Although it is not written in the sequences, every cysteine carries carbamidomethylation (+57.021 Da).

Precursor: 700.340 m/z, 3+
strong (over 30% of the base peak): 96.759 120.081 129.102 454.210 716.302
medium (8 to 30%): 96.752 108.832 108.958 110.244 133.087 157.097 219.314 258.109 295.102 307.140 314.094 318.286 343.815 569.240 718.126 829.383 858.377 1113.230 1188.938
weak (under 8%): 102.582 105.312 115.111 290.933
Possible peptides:
#1 GVDESIQELADILFDFCK, probability 0.90
PTMs: only the fixed ones
Formula: C93H143N21O32S
Monoisotopic mass: 2097.9929 Da
Share of listed intensity explained: 46%
Precursor neutral mass: 2097.998 Da
Order not fixed by the main ion series: G1-V2, D3-E8, L9-I12, C17-K18
Marked peaks: {"a2": 129.102, "y3": 454.210, "y5": 716.302, "immonium F": 120.081, "y6": 829.383, "y2": 307.140, "y4": 569.240, "b2": 157.097, "b8": 858.377}

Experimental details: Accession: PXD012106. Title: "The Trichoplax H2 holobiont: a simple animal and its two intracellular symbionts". The sample is from Trichoplax sp. H2. Sample details: material: whole animals. Digestion: trypsin. Instrument used: Q Exactive. Fragmentation used: HCD.